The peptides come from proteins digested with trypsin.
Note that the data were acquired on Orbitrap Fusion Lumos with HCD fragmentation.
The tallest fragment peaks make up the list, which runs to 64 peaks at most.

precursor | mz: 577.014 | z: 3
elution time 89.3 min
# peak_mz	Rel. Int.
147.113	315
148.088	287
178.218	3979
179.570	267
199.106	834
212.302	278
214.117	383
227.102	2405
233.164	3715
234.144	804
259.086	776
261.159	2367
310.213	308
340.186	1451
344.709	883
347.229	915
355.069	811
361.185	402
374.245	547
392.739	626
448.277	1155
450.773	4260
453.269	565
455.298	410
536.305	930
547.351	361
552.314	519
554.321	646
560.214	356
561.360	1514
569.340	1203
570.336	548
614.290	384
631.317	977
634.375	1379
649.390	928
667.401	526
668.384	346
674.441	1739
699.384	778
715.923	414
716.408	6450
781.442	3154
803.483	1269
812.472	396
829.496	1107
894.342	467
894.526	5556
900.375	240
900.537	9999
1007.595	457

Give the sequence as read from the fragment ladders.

Precursor record: m/z 577.014 | charge 3+ | neutral mass 1728.020 Da.

The y series goes from the C-terminus, and its starting value is water plus a proton (19.018):
y1 147.113: +128.095 = K
y2 234.144: +87.031 = S
y3 347.229: +113.085 = L/I
y4 448.277: +101.048 = T
y5 561.360: +113.083 = L/I
y6 674.441: +113.081 = L/I
y7 803.483: +129.042 = E
y8 900.537: +97.054 = P
From the final y ion to the full peptide (MH+): 828.49 = a gap of unknown composition

b-ion series, N-terminus onward, starting at 1.007 (a proton):
b 455.298: +454.291 = a gap of unknown composition
b 569.340: +114.042 = N
b 716.408: +147.068 = F
b 829.496: +113.088 = L/I

Reading, N- to C-terminus: <gap 454.291>NFLPELLTLSK (unresolved stretches are given as masses). L stands for leucine or isoleucine, which have the same mass.

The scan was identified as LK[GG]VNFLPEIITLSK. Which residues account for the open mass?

Gap 454.291 -> LK[GG]V (454.290)
Whole peptide: calculated 1728.019 Da, measured 1728.020.

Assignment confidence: very strong, 99%
Peaks accounted for: y1 147.11, y2 234.14, y3 347.23, y4 448.28, y5 561.36, y6 674.44, y7 803.48, y8 900.54, y8(2+) 450.77, b3 455.30, b4 569.34, b5 716.41, b6 829.50, b4-NH3 552.31, b5-NH3 699.38, b6-NH3 812.47, internal-PE-CO 199.11, internal-VN 214.12, internal-PE 227.10, internal-FL-CO 233.16, internal-FL 261.16, internal-LPE 340.19, internal-VNF 361.19, internal-LPEI 453.27, internal-PEIIT 554.32, internal-PEIITL 667.40